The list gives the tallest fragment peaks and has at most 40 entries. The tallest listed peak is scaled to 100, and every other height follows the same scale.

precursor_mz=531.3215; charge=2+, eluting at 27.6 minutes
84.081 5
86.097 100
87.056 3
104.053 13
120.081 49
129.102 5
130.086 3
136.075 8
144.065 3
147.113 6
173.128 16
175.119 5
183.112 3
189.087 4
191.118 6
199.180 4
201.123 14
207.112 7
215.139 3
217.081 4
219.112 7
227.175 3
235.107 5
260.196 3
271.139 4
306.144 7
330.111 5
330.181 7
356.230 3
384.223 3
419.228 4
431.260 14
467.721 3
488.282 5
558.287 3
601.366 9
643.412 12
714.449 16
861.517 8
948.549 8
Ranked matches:
  ISFAIVGNIK (0.99)
Mods: none
Molecular formula: C50H84N12O13
Monoisotopic mass: 1060.6281 Da
Precursor error: +0.3 ppm
Bonds covered: 7 of 9
Precursor neutral mass: 1060.628 Da
Interpreted peaks:
  147.11 y1 +K
  260.20 y2 +I
  431.26 y4 +GN
  643.41 y6 +IV
  714.45 y7 +A
  861.52 y8 +F
  948.55 y9 +S
  201.12 b2 +IS
  419.23 b4 +FA
  129.10 y1-H2O
  130.09 y1-NH3
  356.23 y3-H2O
  183.11 b2-H2O
  330.18 b3-H2O
  173.13 a2
  191.12 internal FA-CO
  207.11 internal SF-CO
  219.11 internal FA
  235.11 internal SF
  271.14 internal VGN
  306.14 internal SFA
  384.22 internal IVGN
  84.08 Imm-K-NH3
  86.10 Imm-L/I
  87.06 Imm-N
  120.08 Imm-F

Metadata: The sample: organism: SEM1b microbial consortium (Ruminiclostridium thermocellum, Coprothermobacter proteolyticus, Methanothermobacter thermautotrophicus and others); material: cells from culture; medium: spruce cellulose medium; time: 18 h. Digestion protease: trypsin. MS2 spectra: HCD, acquired on Q Exactive.